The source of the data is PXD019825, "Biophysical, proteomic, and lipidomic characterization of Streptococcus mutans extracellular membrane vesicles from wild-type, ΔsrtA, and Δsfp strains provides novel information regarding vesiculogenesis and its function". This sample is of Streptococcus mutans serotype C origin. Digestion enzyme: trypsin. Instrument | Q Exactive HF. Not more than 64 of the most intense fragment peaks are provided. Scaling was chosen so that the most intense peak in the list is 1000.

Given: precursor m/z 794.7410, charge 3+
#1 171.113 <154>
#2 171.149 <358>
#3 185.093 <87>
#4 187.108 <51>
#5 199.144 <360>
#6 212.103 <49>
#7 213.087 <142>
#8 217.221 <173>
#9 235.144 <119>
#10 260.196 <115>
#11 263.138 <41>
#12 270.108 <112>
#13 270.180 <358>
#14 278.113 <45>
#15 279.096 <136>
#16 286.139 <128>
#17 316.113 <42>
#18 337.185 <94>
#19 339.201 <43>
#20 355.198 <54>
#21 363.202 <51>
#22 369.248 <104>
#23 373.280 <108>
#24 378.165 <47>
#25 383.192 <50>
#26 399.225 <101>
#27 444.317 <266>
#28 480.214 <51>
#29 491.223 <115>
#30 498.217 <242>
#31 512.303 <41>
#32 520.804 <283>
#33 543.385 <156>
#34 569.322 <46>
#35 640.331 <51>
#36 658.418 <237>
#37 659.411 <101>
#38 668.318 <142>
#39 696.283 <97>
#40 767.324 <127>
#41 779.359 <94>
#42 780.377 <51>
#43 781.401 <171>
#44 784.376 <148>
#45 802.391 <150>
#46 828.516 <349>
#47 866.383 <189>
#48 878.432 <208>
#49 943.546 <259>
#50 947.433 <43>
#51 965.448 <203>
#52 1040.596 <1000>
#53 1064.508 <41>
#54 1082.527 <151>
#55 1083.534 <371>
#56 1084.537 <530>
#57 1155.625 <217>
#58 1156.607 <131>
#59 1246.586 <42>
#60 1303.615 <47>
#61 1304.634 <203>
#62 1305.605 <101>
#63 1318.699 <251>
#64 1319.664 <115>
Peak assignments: y2 = 260.20, y3 = 373.28, y4 = 444.32, y5 = 543.39, y6 = 658.42, y8 = 828.52, y9 = 943.55, y10 = 1040.60, y10++ = 520.80, y11 = 1155.63, b2 = 199.14, b3 = 270.18, b4 = 369.25, b9 = 802.39, b10 = 965.45, y21-H2O++ = 1083.53, b7-H2O = 640.33, b9-H2O = 784.38, a2 = 171.15, internal VA = 171.11, internal DP-CO = 185.09, internal VS = 187.11, internal DP = 213.09, internal YV-CO = 235.14, internal YV = 263.14, internal PDG = 270.11, internal YD = 279.10, internal DGI = 286.14, internal VYD = 378.17, internal PDGI = 383.19, internal IDVA = 399.23, internal PDGID = 498.22
Matches:
1. VVAVSDSSGYVYDPDGIDVALLK (confidence 0.99)
Modifications: none
Theoretical neutral mass: 2381.2002 Da
Precursor error: +0.4 ppm
Backbone bonds with an ion: 14 of 22
Measured neutral mass: 2381.201 Da